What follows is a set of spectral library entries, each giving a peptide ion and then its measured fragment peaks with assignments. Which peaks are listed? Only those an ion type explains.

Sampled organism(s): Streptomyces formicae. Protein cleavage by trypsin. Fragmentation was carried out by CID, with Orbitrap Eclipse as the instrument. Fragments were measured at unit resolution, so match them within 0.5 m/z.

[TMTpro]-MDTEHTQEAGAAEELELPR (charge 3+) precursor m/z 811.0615
```
272.19 : 21% (y2),
385.27 : 32% (y3),
551.24 : 21% (b2),
574.23 : 66% (b7²⁺),
674.33 : 40% (b9²⁺),
738.36 : 86% (b11²⁺ or y6-H2O),
773.77 : 100% (b12²⁺),
838.37 : 37% (b13²⁺),
885.35 : 40% (y7),
902.94 : 20% (b14²⁺),
918.37 : 28% (b5),
940.94 : 18% (y17²⁺),
956.52 : 71% (y8),
957.37 : 22% (y8 iso1),
959.46 : 61% (b15²⁺),
998.52 : 26% (y18²⁺),
1023.96 : 32% (b16²⁺),
1027.46 : 31% (y9),
1084.54 : 76% (y10),
1085.47 : 28% (y10 iso1),
1155.62 : 69% (y11),
1156.47 : 21% (y11 iso1),
1284.56 : 30% (y12),
1285.67 : 22% (y12 iso1),
1412.69 : 21% (y13)
```
Probability: 0.99

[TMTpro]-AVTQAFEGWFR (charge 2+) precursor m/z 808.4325
```
305.17 : 19% (y2-NH3),
348.19 : 15% (a1),
376.22 : 47% (b1),
475.29 : 40% (b2),
548.30 : 15% (a3),
565.23 : 98% (y4),
576.39 : 34% (b3),
694.36 : 20% (y5),
704.41 : 37% (b4),
775.47 : 87% (b5),
776.28 : 32% (b5 iso1),
799.44 : 50% (p-H2O²⁺),
841.46 : 16% (y6),
912.47 : 38% (y7),
922.53 : 23% (b6),
1040.49 : 26% (y8),
1051.52 : 100% (b7),
1108.62 : 32% (b8),
1141.49 : 99% (y9),
1142.51 : 13% (y9 iso1),
1240.54 : 100% (y10),
1241.49 : 15% (y10 iso1),
1266.63 : 18% (a9),
1294.61 : 22% (b9)
```
Probability: 0.99